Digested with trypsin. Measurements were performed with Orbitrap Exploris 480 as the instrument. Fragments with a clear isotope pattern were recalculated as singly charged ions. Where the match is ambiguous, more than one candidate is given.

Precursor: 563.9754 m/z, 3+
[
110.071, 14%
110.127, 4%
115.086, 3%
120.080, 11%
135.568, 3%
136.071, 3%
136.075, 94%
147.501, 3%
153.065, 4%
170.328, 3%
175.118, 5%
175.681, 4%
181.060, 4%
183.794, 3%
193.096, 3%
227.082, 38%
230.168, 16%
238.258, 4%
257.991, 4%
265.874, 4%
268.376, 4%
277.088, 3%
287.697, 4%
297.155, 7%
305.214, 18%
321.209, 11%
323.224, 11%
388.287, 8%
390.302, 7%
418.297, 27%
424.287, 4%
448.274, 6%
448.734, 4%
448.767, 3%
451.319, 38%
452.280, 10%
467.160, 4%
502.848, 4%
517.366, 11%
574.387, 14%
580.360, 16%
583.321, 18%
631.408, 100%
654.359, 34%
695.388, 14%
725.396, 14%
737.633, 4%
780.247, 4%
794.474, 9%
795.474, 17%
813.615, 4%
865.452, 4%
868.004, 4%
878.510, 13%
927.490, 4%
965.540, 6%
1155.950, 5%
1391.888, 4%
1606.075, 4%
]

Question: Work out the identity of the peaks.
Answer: {"y1 +K(tmtpro)": 451.319, "y2 +E": 580.360, "y3 +D": 695.388, "b1 +(tmtpro)-F": 452.280, "b2 +M": 583.321, "b3 +A": 654.359, "b4 +A": 725.396, "a1": 424.287, "imm F": 120.080, "whole tag": 305.214}

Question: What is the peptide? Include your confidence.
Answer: (tmtpro)-FMAANGVDEK(tmtpro), probability 99%

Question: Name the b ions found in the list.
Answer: b1, b2, b3 and b4.